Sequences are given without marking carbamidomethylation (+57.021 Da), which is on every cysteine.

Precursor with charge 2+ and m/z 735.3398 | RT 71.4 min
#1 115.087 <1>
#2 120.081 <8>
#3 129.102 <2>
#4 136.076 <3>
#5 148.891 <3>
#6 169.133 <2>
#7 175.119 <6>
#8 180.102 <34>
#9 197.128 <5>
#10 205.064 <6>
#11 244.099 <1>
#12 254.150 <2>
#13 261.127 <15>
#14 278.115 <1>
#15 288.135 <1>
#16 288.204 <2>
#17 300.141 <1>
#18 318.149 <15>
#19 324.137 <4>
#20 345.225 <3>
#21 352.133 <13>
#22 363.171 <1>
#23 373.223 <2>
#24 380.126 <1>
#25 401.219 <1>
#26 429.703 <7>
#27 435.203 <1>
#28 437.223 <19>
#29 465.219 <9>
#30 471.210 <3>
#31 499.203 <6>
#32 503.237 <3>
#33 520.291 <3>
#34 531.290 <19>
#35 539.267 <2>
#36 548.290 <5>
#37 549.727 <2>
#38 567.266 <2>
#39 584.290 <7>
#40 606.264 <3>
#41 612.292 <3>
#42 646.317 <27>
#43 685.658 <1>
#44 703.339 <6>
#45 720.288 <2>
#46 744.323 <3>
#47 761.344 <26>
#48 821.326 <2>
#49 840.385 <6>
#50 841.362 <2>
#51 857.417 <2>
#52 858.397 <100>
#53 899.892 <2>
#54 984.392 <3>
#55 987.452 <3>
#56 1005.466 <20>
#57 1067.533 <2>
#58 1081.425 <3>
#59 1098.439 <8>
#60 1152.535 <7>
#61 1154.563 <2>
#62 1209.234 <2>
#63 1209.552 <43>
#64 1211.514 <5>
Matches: {"IM[+15.9949]GFFPN[+0.9840]DGEVAR": "confident, 99%"}
Monoisotopic mass: 1468.6657 Da; Error: -0.4 ppm; Explained intensity: 78%; Taxon: Pisum sativum; Observed mass: 1468.665 Da; Order not fixed by the main ion series: I1-M2, G9-E10, V11-A12
Fragment matches:
y8: 858.397
y11: 1209.552
y6: 646.317
y7: 761.344
y9: 1005.466
y5: 531.290
a4: 437.223
b2: 261.127
b3: 318.149
internal M[+15.9949]GF: 352.133
b4: 465.219
imm F: 120.081
a5: 584.290
y10: 1152.535
y8++: 429.703
p-CH4SO++: 703.339
internal M[+15.9949]GFF: 499.203
y8-H2O: 840.385
internal M[+15.9949]G: 205.064
y1: 175.119
b5-CH4SO: 548.290
b2-CH4SO: 197.128
y3: 345.225
y9++: 503.237
y9-H2O: 987.452
y7-NH3: 744.323
b5: 612.292
y8-NH3: 841.362
b3-CH4SO: 254.150
b4-CH4SO: 401.219
b3-H2O: 300.141

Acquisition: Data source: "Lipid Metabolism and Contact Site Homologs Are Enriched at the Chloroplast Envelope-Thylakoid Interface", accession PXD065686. Sample organism: Lathyrus oleraceus. Sample conditions: material: chloroplast membrane fraction; extract: sucrose gradient membrane fraction, in-gel tryptic digest. Proteins were subjected to digestion with trypsin. These spectra were measured on Orbitrap Eclipse.